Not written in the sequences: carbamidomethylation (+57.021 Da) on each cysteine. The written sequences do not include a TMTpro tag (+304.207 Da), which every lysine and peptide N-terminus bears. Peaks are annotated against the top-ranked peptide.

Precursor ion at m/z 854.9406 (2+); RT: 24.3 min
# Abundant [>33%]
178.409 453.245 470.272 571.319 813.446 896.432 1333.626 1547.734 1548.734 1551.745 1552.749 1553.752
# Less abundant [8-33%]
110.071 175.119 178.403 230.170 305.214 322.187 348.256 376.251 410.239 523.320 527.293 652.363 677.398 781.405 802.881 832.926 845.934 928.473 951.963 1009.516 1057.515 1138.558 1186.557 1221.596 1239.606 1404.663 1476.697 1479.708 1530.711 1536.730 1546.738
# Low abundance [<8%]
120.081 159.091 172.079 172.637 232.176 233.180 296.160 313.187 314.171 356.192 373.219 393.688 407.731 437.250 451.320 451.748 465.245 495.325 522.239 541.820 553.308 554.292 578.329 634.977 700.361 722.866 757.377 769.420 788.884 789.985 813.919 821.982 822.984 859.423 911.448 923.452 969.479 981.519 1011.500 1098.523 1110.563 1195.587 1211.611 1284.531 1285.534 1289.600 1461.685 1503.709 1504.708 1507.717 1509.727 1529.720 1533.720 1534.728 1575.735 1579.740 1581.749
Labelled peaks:
y7	813.446
b5	896.432
y4	470.272
y5	571.319
y4-17	453.245
y11	1333.626
b1	376.251
b7	1138.558
b8	1239.606
y8	928.473
y1	175.119
y9	1057.515
b6	1009.516
b3	652.363
y10	1186.557
precursor-18^2	845.934
b2	523.320
b8-18	1221.596
a1	348.256
tag ion	305.214
b4	781.405
y6	700.361
y3-17	356.192
imm. F	120.081
y5-17	554.292
a7	1110.563
a8	1211.611
y8-17	911.448
a2	495.325
y3	373.219
int(TPP)	296.160
y5-18	553.308
a6	981.519
Top candidate: AFEEDIETPPTR (prob. 99%)
PTMs: only the fixed ones
Formula: C69[13C]7H118N16[15N]2O26
Precursor mass error: +1.5 ppm
Explained intensity: 46%
Bonds covered: 10 of 11
Order taken from the database: P10-T11

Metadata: Organism of origin: Homo sapiens. Cleavage enzyme: trypsin. Instrument: Orbitrap Fusion Lumos, HCD.